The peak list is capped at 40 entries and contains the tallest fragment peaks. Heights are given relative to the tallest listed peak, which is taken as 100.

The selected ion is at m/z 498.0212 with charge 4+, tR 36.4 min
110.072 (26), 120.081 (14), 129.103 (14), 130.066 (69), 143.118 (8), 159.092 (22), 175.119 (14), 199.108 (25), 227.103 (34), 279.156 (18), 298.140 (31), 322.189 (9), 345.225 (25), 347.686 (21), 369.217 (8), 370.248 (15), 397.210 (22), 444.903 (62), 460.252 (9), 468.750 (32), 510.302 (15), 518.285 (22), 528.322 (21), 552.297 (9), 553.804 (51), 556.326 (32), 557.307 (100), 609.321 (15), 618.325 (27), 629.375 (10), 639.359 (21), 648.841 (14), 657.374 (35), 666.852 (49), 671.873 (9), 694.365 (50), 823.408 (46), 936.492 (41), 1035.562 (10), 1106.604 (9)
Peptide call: KAGLWTPEAVIEHPDAVR (99%)
Modified residues: none
Chemical formula: C90H141N25O26
Theoretical neutral mass: 1988.0480 Da
Explained intensity: 82%
From protein: S-methylmethionine--homocysteine S-methyltransferase BHMT2 (BHMT2, Q9H2M3)
Position in protein: 40-57
Species: Homo sapiens
Neutral mass: 1988.056 Da
Explained peaks: 110.072: imm(H) | 159.092: imm(W) | 175.119: y1+ | 199.108: int(TP) | 227.103: int(PE) | 279.156: y5++ | 298.140: int(PEA) | 345.225: y3+ | 347.686: y6++ | 370.248: b4+ | 397.210: int(PEAV) | 444.903: y12+++ | 460.252: y4+ | 468.750: y8++ | 518.285: y9++ | 553.804: y10++ | 556.326: b5+ | 557.307: y5+ | 609.321: y11-H2O++ | 618.325: y11++ | 629.375: a6+ | 639.359: b6-H2O+ | 657.374: b6+ | 666.852: y12++ | 694.365: y6+ | 823.408: y7+ | 936.492: y8+ | 1035.562: y9+ | 1106.604: y10+

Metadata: Species: Homo sapiens. Fragmentation method: HCD.